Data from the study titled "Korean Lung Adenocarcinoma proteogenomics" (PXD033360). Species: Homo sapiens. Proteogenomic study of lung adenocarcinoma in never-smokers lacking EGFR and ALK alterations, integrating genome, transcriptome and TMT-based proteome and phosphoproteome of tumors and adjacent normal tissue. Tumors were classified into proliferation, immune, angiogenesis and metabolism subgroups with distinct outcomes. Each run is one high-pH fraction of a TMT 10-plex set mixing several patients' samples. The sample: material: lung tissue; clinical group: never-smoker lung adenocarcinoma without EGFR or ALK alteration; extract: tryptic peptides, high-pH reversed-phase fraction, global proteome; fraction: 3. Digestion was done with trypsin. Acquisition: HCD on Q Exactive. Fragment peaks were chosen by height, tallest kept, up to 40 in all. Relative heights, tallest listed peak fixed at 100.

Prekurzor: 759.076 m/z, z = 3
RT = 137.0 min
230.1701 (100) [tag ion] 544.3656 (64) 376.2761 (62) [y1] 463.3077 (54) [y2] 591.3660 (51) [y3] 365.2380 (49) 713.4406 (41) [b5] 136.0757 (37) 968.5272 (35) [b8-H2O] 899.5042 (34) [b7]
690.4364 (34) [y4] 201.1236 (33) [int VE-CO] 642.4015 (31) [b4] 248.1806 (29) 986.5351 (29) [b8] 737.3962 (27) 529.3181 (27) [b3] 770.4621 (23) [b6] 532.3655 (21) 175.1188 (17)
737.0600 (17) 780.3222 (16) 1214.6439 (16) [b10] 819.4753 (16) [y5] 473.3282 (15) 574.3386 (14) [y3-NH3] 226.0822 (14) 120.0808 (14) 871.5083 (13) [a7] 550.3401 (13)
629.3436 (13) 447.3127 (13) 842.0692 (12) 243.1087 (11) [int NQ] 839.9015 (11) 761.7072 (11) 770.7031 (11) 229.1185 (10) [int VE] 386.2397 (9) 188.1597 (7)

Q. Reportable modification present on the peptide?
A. Yes - a TMT 6/10/11-plex tag on the N-terminus and a TMT 6/10/11-plex tag on K17.

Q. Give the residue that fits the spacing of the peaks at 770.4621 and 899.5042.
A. Measured gap 129.0421 versus residue mass 129.0426: a match to glutamate (E).

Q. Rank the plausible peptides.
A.
1) [+229.1629]-LGELAGESVENQEVQSK[+229.1629]: 99%

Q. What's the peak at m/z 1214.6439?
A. The ion b10 gives the peak at m/z 1214.6439; it corresponds to the first 10 residues (LGELAGESVE), charge 1+.